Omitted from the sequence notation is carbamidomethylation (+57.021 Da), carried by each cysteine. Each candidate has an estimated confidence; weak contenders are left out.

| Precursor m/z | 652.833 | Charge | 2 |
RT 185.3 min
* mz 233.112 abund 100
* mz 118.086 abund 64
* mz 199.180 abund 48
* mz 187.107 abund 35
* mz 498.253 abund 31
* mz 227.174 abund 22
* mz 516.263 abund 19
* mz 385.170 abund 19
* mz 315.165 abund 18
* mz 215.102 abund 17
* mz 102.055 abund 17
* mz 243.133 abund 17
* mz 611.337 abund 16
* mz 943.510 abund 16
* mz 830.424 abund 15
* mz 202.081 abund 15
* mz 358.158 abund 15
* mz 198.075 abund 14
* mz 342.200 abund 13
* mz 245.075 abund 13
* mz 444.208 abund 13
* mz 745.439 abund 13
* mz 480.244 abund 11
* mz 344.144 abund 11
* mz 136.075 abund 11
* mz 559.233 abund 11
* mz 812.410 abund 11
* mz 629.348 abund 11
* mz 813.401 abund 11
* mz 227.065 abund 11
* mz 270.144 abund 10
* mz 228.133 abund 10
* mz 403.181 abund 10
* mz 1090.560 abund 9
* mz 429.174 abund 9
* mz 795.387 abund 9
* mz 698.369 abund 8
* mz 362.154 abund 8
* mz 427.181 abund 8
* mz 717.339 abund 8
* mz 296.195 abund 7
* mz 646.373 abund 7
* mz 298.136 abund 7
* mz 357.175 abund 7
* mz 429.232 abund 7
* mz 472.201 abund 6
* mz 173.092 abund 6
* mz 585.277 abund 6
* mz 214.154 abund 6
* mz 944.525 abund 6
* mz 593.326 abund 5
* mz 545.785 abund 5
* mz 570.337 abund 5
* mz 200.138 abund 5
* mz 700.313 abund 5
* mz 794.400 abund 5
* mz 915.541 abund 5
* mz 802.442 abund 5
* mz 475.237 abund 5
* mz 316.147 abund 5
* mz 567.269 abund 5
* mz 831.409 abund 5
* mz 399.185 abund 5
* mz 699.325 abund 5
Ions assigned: y1 +V (118.09) | y2 +D (233.11) | y3 +E (362.15) | y4 +L (475.24) | b2 +LI (227.17) | b3 +D (342.20) | b4 +S (429.23) | b5 +S (516.26) | b6 +I (629.35) | b8 +SN (830.42) | b9 +L (943.51) | y2-H2O (215.10) | y3-H2O (344.14) | b5-H2O (498.25) | b6-H2O (611.34) | b7-H2O (698.37) | b8-H2O (812.41) | b8-NH3 (813.40) | a2 (199.18) | int NL-CO (200.14) | int SN (202.08) | int ED-H2O (227.07) | int NL (228.13) | int LE (243.13) | int ED (245.08) | int IDS-H2O (298.14) | int ISN (315.17) | int IDS (316.15) | int NLE (357.18) | int LED (358.16) | int IDSS (403.18) | int SNLE (444.21) | int NLED (472.20) | immonium E (102.06)
Call: LIDSSISNLEDV
Conf.: 0.99
Not ruled out: none
Modifications: none
Formula: C55H93N13O23
Backbone bonds with an ion: 9 of 11
Neutral mass: 1303.651 Da
Residues the ladder does not order: S7-N8

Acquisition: Conditions of this sample: organism: Synechococcus; treatment: cyanophage infection. For digestion, trypsin was used. Instrument: Q Exactive; fragmentation: HCD.